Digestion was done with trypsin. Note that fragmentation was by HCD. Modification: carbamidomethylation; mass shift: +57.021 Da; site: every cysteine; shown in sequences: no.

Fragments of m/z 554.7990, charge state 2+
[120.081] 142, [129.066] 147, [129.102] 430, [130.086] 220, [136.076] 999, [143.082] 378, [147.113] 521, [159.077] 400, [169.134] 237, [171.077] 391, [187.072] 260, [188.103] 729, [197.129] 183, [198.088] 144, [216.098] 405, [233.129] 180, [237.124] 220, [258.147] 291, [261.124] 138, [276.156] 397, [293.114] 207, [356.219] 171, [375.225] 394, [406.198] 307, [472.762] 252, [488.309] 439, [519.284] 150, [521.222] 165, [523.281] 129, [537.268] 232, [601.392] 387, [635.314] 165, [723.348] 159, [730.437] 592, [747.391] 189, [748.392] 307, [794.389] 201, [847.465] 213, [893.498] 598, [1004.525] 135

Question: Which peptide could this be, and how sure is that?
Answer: NTYEILVEK (prob. 99%)

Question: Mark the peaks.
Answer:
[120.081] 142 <?>, [129.066] 147 <?>, [129.102] 430 <y1-H2O>, [130.086] 220 <y1-NH3>, [136.076] 999 <immonium Y>, [143.082] 378 <?>, [147.113] 521 <y1>, [159.077] 400 <?>, [169.134] 237 <?>, [171.077] 391 <?>, [187.072] 260 <?>, [188.103] 729 <a2>, [197.129] 183 <?>, [198.088] 144 <b2-H2O>, [216.098] 405 <b2>, [233.129] 180 <?>, [237.124] 220 <?>, [258.147] 291 <y2-H2O>, [261.124] 138 <?>, [276.156] 397 <y2>, [293.114] 207 <int. YE>, [356.219] 171 <int. EIL>, [375.225] 394 <y3>, [406.198] 307 <int. YEI>, [472.762] 252 <?>, [488.309] 439 <y4>, [519.284] 150 <int. YEIL>, [521.222] 165 <?>, [523.281] 129 <?>, [537.268] 232 <?>, [601.392] 387 <y5>, [635.314] 165 <?>, [723.348] 159 <?>, [730.437] 592 <y6>, [747.391] 189 <?>, [748.392] 307 <?>, [794.389] 201 <?>, [847.465] 213 <?>, [893.498] 598 <y7>, [1004.525] 135 <?>

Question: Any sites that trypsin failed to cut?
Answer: Missed cleavages: none.

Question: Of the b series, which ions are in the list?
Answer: b2.

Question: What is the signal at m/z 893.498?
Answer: m/z 893.498 is identified as y7, representing the last 7 residues (YEILVEK), charge 1+.

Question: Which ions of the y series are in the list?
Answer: y1, y2, y3, y4, y5, y6 and y7.